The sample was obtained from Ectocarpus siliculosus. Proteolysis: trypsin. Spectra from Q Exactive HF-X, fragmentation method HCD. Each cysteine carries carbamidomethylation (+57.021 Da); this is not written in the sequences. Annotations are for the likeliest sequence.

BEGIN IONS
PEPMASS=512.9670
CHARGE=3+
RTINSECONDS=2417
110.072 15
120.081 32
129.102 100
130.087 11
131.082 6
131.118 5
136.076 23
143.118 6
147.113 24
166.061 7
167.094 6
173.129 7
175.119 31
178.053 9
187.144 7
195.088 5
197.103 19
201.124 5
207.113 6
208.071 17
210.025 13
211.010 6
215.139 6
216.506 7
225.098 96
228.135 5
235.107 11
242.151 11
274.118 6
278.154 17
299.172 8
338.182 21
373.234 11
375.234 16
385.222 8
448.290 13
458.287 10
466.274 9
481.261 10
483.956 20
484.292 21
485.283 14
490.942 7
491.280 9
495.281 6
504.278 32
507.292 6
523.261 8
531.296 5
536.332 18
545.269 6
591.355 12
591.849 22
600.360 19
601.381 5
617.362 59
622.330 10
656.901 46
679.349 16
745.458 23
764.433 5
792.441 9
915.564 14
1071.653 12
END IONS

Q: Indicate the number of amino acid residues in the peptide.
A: The peptide has 14 residues.

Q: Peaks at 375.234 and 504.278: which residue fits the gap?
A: The residue matching the gap of 129.044 is glutamate (E), residue mass 129.043.

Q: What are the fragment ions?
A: H immonium 110.072; int. TV-CO 173.129; y1 175.119; a2 197.103; int. TV 201.124; b2 225.098; int. LQ 242.151; int. LQG 299.172; b3 338.182; y6(2+) 373.234; y3 375.234; y8(2+) 458.287; y13(3+) 483.956; y13(3+) M+1 484.292; y4 504.278; precursor-NH3(3+) 507.292; b5 523.261; y10(2+) 536.332; y11-H2O(2+) 591.355; y11-NH3(2+) 591.849; y11(2+) 600.360; y5 617.362; b6 622.330; y12(2+) 656.901; b7 679.349; y6 745.458; b8 792.441; y8 915.564; y10 1071.653

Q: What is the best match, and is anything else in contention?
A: SHLQGVGLKLETVR, 99%